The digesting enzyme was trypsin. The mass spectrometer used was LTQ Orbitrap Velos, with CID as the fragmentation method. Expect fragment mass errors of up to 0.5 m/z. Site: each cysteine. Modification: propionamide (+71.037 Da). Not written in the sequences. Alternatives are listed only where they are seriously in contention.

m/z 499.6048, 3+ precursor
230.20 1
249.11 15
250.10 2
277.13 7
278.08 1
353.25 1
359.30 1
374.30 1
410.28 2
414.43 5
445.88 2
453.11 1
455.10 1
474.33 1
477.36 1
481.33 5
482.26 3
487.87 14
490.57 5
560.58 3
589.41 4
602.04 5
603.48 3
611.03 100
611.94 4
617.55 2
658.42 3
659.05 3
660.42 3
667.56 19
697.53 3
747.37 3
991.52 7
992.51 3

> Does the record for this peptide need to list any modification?
No modification to report.

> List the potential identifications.
1. YLTKPFSADDLVK [99%]

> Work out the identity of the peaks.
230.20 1 unknown
249.11 15 a2
250.10 2 unknown
277.13 7 b2
278.08 1 unknown
353.25 1 unknown
359.30 1 unknown
374.30 1 unknown
410.28 2 unknown
414.43 5 unknown
445.88 2 b8-H2O²⁺
453.11 1 unknown
455.10 1 unknown
474.33 1 unknown
477.36 1 unknown
481.33 5 unknown
482.26 3 unknown
487.87 14 unknown
490.57 5 unknown
560.58 3 y10²⁺
589.41 4 y5
602.04 5 y11-H2O²⁺
603.48 3 b5
611.03 100 y11²⁺
611.94 4 unknown
617.55 2 unknown
658.42 3 y12-H2O²⁺
659.05 3 unknown
660.42 3 y6
667.56 19 y12²⁺
697.53 3 unknown
747.37 3 y7
991.52 7 y9
992.51 3 y9 isotope

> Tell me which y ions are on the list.
y5, y6, y7, y9, y10, y11 and y12.

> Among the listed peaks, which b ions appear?
b2 and b5.

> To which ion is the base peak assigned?
m/z 611.03 is labelled y11²⁺, which refers to the last 11 residues (TKPFSADDLVK), charge 2+.